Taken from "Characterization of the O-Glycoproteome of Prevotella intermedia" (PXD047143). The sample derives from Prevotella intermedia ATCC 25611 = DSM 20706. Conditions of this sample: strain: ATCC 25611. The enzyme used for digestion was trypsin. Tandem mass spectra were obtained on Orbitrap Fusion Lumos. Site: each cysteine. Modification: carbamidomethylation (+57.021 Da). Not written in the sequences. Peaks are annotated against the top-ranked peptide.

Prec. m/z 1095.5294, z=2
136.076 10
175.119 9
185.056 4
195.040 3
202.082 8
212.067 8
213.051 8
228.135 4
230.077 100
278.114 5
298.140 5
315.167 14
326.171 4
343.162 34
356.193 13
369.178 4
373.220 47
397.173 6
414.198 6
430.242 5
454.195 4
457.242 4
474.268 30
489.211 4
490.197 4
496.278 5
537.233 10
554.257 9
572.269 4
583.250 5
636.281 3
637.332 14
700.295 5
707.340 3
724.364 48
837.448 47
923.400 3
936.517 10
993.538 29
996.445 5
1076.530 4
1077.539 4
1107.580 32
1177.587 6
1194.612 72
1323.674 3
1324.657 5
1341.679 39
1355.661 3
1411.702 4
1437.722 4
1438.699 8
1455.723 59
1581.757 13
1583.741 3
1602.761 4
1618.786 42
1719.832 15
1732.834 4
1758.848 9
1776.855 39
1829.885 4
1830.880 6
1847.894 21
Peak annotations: y1 175.119, y3 373.220, y4 474.268, y5 637.332, y6 724.364, y7 837.448, y8 936.517, y9 993.538, y10 1107.580, y11 1194.612, y12 1341.679, y13 1455.723, y14 1618.786, y15 1719.832, y16 1776.855, y17 1847.894, b2 230.077, b3 343.162, b4 414.198, b6 572.269, b9 996.445, y3-NH3 356.193, y4-NH3 457.242, y6-NH3 707.340, y11-NH3 1177.587, y12-H2O 1323.674, y12-NH3 1324.657, y13-H2O 1437.722, y13-NH3 1438.699, y16-H2O 1758.848, y17-H2O 1829.885, y17-NH3 1830.880, b2-H2O 212.067, b2-NH3 213.051, b4-NH3 397.173, b5-NH3 454.195, b6-H2O 554.257, a2 202.082, a3 315.167, internal-NI 228.135, internal-YN 278.114, immonium Y 136.076
Best candidate: DNIAGTYNFSNGVLSYTPTR (high, 99%)
PTMs: none
Precursor mass error: +2.4 ppm
Intensity explained: 89%